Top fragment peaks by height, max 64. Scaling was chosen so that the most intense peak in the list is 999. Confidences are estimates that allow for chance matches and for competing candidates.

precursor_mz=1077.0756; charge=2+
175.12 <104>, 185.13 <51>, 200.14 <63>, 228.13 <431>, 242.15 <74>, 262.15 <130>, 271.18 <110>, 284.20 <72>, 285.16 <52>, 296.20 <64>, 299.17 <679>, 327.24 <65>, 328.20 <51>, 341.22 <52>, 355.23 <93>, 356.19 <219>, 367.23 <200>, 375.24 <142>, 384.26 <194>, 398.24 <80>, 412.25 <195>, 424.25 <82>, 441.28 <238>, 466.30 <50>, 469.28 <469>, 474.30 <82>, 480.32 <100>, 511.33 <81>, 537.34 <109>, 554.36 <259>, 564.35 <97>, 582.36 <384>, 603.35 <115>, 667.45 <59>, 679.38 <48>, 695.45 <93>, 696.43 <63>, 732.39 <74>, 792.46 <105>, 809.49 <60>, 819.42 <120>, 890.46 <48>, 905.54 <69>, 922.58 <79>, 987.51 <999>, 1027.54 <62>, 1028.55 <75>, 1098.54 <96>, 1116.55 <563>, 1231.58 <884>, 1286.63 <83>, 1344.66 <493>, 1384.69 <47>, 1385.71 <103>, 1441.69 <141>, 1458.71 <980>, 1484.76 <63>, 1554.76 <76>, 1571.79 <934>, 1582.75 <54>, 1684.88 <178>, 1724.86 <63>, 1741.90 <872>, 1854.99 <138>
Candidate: GGIAIGILNLDEPASEEVLSR [0.99]
Modified residues: none; Calculated mass: 2152.1376 Da; Matched intensity: 86%; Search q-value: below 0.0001; Protein: D-3-phosphoglycerate dehydrogenase (serA, O67741); Position in protein: 498-518; Observed mass: 2152.137 Da; Residues whose order the peaks leave open: G1-I3
Ions assigned:
175.12,y(1)+
262.15,y(2)+
375.24,y(3)+
474.30,y(4)+
603.35,y(5)+
732.39,y(6)+
819.42,y(7)+
890.46,y(8)+
987.51,y(9)+
1116.55,y(10)+
1231.58,y(11)+
1344.66,y(12)+
1458.71,y(13)+
1571.79,y(14)+
1684.88,y(15)+
1741.90,y(16)+
1854.99,y(17)+
228.13,b(3)+
299.17,b(4)+
412.25,b(5)+
469.28,b(6)+
582.36,b(7)+
695.45,b(8)+
809.49,b(9)+
1098.54,y(10)-H2O+
1441.69,y(13)-NH3+
1554.76,y(14)-NH3+
1724.86,y(16)-NH3+
564.35,b(7)-H2O+
792.46,b(9)-NH3+
905.54,b(10)-NH3+
200.14,a(3)+
271.18,a(4)+
384.26,a(5)+
441.28,a(6)+
554.36,a(7)+
667.45,a(8)+
185.13,int(IA)
242.15,int(GIA)
284.20,int(IGI)
341.22,int(ILN)
355.23,int(GIAI)
398.24,int(GILN)

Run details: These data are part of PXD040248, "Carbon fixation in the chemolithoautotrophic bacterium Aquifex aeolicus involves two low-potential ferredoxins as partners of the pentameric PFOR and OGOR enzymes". Source organism: Aquifex aeolicus. Recorded for this sample: strain: VF5; material: cells; medium: SME mineral medium with thiosulfate under H2/CO2; time: late exponential phase; extract: total protein extract (5% SDS), S-Trap digestion. Proteins were subjected to digestion with trypsin. Instrument and fragmentation method: Q Exactive, HCD.